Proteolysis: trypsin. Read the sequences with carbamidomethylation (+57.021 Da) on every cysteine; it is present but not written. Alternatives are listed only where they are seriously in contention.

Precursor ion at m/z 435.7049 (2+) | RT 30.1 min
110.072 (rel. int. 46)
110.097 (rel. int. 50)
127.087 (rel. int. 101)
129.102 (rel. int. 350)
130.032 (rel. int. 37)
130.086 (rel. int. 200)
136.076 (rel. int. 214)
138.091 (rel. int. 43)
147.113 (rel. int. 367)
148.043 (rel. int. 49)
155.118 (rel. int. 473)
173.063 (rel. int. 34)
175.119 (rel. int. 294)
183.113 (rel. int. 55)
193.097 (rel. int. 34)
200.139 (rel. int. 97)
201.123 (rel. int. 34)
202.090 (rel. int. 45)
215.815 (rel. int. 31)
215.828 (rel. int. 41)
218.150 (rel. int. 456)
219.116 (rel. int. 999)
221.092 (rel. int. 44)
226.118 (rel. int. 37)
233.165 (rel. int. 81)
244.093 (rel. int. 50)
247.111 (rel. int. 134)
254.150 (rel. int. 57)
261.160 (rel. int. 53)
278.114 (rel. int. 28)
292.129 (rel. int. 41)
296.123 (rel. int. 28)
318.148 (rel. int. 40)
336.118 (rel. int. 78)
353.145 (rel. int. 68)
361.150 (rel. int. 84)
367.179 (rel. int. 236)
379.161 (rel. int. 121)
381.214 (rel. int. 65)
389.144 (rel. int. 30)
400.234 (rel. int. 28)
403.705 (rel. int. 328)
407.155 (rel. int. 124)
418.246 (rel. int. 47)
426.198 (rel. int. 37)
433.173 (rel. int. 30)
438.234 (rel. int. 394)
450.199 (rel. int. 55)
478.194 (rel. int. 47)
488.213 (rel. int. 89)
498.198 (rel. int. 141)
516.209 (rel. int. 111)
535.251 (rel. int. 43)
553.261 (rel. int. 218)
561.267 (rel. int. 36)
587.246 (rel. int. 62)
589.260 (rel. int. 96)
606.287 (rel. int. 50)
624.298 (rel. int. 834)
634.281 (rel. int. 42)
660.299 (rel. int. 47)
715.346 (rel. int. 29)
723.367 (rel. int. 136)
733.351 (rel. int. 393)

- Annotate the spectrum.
  147.113 -> y1 +K, 218.150 -> y2 +A, 381.214 -> y3 +Y, 438.234 -> y4 +G, 553.261 -> y5 +D, 624.298 -> y6 +A, 723.367 -> y7 +V, 247.111 -> b2 +M[Oxidation]V, 318.148 -> b3 +A, 433.173 -> b4 +D, 129.102 -> y1-18, 130.086 -> y1-17, 200.139 -> y2-18, 201.123 -> y2-17, 535.251 -> y5-18, 606.287 -> y6-18, 183.113 -> b2-64, 254.150 -> b3-64, 426.198 -> b5-64, 589.260 -> b6-64, 660.299 -> b7-64, 219.116 -> a2, 403.705 -> parent-64^2, 193.097 -> internal GY-28, 221.092 -> internal GY, 244.093 -> internal ADG, 292.129 -> internal GYA, 336.118 -> internal DGY, 407.155 -> internal ADGY, 136.076 -> immonium Y

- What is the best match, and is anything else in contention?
  M[Oxidation]VADGYAK (99%)

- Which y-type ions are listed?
  y1, y2, y3, y4, y5, y6 and y7.

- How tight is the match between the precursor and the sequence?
  With a calculated m/z of 435.7049, the error comes to -0.1 ppm.

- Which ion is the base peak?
  At m/z 219.116 the ion is a2, which denotes the first 2 residues (MV), charge 1+, minus CO.